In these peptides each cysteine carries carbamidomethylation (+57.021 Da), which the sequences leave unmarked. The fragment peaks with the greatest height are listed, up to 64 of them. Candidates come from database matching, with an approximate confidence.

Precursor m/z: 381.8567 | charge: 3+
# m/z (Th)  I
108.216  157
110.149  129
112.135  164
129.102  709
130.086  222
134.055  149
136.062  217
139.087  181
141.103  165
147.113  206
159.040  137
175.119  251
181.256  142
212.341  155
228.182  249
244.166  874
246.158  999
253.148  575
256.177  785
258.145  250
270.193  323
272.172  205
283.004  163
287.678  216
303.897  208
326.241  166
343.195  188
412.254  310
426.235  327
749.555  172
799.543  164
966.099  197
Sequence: unassigned
Neutral mass: 1142.548 Da

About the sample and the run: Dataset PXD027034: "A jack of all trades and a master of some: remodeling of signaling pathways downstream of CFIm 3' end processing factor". This one is from Homo sapiens. Conditions of this sample: material: cultured cells (cell line). Data were collected on Q Exactive HF.